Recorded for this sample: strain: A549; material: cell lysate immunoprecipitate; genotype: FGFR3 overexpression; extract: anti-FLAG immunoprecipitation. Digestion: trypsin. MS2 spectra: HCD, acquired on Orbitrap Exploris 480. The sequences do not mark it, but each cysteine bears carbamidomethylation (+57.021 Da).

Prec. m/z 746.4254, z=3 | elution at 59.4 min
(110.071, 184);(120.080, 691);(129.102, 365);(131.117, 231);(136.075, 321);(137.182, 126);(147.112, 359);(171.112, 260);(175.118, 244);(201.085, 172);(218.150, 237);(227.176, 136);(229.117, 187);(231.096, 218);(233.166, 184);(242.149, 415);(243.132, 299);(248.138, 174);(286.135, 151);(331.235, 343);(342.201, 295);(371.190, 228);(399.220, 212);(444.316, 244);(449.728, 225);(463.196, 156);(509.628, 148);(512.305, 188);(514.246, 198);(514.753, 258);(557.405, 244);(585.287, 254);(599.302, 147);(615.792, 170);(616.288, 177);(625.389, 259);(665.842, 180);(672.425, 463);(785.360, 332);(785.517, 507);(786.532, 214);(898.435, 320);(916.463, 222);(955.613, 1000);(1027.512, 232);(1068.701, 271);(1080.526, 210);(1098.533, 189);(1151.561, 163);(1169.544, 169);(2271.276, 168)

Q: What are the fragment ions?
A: y1 +K at 147.11, y2 +A at 218.15, y3 +L at 331.24, y4 +I at 444.32, y5 +I at 557.41, y6 +D at 672.43, y7 +L at 785.52, y9 +GL at 955.61, y10 +L at 1068.70, b2 +LQ at 242.15, b3 +E at 371.19, b5 +LD at 599.30, b7 +GE at 785.36, b8 +L at 898.44, b9 +E at 1027.51, b10 +A at 1098.53, y1-18 at 129.10, b10-18 at 1080.53, b11-18 at 1151.56, internal-LG at 171.11, internal-EA at 201.09, internal-LL at 227.18, internal-LD at 229.12, internal-EL at 243.13, internal-LLD at 342.20, internal-GLLD at 399.22

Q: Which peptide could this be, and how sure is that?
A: LQELDGELEAALGLLDIILAK (0.99)

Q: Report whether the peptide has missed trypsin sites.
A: None.

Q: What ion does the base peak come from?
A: m/z 955.613 corresponds to y9, i.e. the last 9 residues (GLLDIILAK), charge 1+.

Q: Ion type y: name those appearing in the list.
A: y1, y2, y3, y4, y5, y6, y7, y9 and y10.

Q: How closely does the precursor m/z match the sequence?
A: The m/z should be 746.4261 in theory, so the error is -1.0 ppm.